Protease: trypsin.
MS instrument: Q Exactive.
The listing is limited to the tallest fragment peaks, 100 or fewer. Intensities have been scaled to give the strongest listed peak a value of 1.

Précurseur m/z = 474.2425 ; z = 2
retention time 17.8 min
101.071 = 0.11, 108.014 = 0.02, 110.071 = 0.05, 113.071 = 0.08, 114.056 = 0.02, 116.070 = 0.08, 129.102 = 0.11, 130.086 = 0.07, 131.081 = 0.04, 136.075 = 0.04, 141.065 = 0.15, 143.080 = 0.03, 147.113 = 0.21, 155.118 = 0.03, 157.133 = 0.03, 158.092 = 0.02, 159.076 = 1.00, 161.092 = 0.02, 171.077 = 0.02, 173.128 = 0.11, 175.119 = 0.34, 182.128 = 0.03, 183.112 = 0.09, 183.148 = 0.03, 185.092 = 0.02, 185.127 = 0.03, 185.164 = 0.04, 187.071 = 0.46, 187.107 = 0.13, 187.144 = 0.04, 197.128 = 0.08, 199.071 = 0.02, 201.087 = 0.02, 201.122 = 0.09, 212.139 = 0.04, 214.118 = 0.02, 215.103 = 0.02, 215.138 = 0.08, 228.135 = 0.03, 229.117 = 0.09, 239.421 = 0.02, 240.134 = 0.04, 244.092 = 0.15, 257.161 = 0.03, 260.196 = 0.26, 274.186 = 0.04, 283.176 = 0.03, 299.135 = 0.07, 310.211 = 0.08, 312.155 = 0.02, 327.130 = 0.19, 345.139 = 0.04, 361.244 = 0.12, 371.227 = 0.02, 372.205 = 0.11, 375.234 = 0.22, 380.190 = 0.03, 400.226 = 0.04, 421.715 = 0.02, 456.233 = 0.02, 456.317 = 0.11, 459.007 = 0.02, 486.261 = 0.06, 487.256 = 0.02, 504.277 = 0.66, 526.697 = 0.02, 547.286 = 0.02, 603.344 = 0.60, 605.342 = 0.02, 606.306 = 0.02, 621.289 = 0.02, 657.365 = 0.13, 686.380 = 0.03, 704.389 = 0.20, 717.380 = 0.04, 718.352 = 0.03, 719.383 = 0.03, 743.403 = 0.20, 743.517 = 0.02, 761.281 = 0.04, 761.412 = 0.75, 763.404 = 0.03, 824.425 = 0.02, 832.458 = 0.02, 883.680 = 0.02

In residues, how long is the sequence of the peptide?
9 residues.

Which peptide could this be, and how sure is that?
DAGTVETVR [near certain, 99%]

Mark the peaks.
y1 +R 175.12; y2 +V 274.19; y3 +T 375.23; y4 +E 504.28; y5 +V 603.34; y6 +T 704.39; y7 +G 761.41; y8 +A 832.46; b2 +DA 187.07; b3 +G 244.09; b4 +T 345.14; y1-NH3 158.09; y2-NH3 257.16; y4-H2O 486.26; y6-H2O 686.38; y7-H2O 743.40; y7-H2O(2+) 372.21; b4-H2O 327.13; a2 159.08; int TV-CO 173.13; int TV-H2O 183.11; int TV 201.12; int VE 229.12

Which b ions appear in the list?
b2, b3 and b4.

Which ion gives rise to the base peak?
Ion a2 is the peak at m/z 159.076: the first 2 residues (DA), charge 1+, minus CO.

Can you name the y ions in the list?
y1, y2, y3, y4, y5, y6, y7 and y8.